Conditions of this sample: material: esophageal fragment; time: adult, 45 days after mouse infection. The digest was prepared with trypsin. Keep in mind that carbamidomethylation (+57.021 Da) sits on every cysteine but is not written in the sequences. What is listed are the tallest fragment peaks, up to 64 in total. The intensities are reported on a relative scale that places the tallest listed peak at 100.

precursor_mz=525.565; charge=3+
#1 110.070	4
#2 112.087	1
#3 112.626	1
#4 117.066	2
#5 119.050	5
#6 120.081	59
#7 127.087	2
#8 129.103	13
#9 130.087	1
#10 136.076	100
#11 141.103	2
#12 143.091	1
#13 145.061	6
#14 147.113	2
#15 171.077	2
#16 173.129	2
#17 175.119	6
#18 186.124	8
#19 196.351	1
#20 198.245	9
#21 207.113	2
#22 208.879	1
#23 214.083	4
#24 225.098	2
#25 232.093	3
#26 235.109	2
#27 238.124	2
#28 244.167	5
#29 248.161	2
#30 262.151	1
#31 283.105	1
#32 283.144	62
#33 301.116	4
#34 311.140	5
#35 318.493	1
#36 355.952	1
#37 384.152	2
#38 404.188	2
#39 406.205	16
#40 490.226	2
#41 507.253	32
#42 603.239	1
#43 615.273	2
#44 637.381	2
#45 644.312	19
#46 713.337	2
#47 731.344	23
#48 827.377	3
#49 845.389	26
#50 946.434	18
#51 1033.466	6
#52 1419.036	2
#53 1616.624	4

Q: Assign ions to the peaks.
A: 175.119 -> y1 +R | 262.151 -> y2 +S | 406.205 -> y4 +GS | 507.253 -> y5 +T | 644.312 -> y6 +H | 731.344 -> y7 +S | 845.389 -> y8 +N | 946.434 -> y9 +T | 1033.466 -> y10 +S | 311.140 -> b2 +YF | 490.226 -> y5-NH3 | 713.337 -> y7-H2O | 827.377 -> y8-H2O | 283.144 -> a2 | 117.066 -> internal SG-CO | 145.061 -> internal SG | 207.113 -> internal FS-CO | 214.083 -> internal SGS-H2O | 225.098 -> internal SH | 232.093 -> internal SGS | 235.109 -> internal FS | 110.070 -> immonium H | 112.087 -> immonium R-NH3 | 120.081 -> immonium F | 136.076 -> immonium Y

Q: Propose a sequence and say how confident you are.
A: YFSGSSTNSHTGSSR
Estimated confidence: confident, 99%

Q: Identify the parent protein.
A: Septin (S5XLH6), residues 31 to 45.